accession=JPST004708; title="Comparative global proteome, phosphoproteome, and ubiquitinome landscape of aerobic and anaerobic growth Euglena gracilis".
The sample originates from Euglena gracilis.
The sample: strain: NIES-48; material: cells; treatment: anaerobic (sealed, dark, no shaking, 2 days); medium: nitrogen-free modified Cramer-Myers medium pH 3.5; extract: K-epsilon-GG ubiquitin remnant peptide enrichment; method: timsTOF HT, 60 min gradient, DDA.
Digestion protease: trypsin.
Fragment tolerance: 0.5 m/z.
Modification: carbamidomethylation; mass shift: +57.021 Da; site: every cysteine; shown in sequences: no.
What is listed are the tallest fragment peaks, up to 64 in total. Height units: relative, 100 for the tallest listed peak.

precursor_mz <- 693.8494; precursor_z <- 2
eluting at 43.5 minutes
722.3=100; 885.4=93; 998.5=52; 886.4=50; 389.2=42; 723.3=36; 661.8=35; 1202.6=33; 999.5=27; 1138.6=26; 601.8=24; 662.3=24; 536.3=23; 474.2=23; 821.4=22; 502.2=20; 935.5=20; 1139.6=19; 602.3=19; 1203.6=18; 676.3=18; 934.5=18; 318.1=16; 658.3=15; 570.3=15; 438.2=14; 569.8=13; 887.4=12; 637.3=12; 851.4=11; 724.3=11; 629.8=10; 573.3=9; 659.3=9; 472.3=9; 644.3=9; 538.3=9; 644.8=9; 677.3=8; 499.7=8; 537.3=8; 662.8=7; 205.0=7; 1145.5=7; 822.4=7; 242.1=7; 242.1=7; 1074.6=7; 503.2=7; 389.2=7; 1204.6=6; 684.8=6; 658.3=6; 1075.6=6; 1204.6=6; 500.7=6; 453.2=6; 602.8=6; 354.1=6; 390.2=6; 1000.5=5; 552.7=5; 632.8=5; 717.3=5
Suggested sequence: AIGM[Oxidation]LYWM[Oxidation]LTR
Probability: 0.99
Calculated monoisotopic mass: 1385.6836 Da | Error: +0.5 ppm
Peak annotations:
b3	242.1
b4 or y3	389.2
a5	474.2
y7²⁺	499.7
b5	502.2
b5+i	503.2
y4	536.3
y4+i	537.3
y8²⁺	573.3
y9²⁺	601.8
a6	637.3
y10²⁺	658.3
precursor-H2O²⁺	684.8
y5	722.3
y5+i	723.3
b7	851.4
y6	885.4
y6+i	886.4
y7	998.5
y7+i	999.5
y8	1145.5
y9	1202.6
y9+i	1203.6